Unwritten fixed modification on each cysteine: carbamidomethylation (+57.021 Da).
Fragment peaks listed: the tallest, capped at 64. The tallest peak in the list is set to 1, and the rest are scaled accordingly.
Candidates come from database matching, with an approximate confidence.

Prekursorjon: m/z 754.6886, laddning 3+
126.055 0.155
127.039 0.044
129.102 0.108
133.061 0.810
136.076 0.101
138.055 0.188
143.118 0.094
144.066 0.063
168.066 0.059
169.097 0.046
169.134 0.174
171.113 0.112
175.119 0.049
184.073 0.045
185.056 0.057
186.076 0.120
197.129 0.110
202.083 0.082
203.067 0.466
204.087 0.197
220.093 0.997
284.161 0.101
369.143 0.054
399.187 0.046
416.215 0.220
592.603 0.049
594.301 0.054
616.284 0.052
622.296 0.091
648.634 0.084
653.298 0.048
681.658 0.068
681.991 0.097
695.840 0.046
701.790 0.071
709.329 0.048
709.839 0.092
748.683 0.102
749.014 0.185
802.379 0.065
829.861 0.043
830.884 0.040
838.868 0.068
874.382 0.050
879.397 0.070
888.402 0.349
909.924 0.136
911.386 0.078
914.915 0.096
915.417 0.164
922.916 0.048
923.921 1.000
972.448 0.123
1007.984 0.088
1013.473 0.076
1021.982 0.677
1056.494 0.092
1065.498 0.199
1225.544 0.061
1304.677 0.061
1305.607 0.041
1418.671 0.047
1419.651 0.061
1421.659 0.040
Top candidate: VAEQGHSSDKEHIGQGDAPVSN, 99%
Elemental formula: C92H144N30O37
Calculated mass: 2261.0309 Da
Precursor error: +5.8 ppm
Intensity explained: 74%
Bonds covered: 13 of 21
Observed mass: 2261.044 Da
Assigned peaks: 133.061 [y1]; 220.093 [y2]; 416.215 [y4]; 171.113 [b2]; 622.296 [b6]; 709.329 [b7]; 911.386 [b9]; 653.298 [b12(2+)]; 1418.671 [b13]; 709.839 [b13(2+)]; 802.379 [b15(2+)]; 830.884 [b16(2+)]; 888.402 [b17(2+)]; 923.921 [b18(2+)]; 972.448 [b19(2+)]; 1021.982 [b20(2+)]; 1065.498 [b21(2+)]; 202.083 [y2-H2O]; 203.067 [y2-NH3]; 399.187 [y4-NH3]; 879.397 [b17-H2O(2+)]; 914.915 [b18-H2O(2+)]; 915.417 [b18-NH3(2+)]; 1013.473 [b20-NH3(2+)]; 1056.494 [b21-H2O(2+)]; 143.118 [a2]; 594.301 [a6]; 748.683 [precursor-H2O(3+)]; 749.014 [precursor-NH3(3+)]; 169.097 [int AP]; 169.134 [int PV-CO]; 197.129 [int PV]; 284.161 [int PVS]

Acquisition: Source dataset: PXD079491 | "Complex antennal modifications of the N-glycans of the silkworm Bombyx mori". Source organism: Bombyx mori. Sample details: extract: HILIC glycopeptide enrichment, trypsin in-solution digest. Cleavage enzyme: trypsin. The mass spectrometer used was Q Exactive HF, with HCD as the fragmentation method.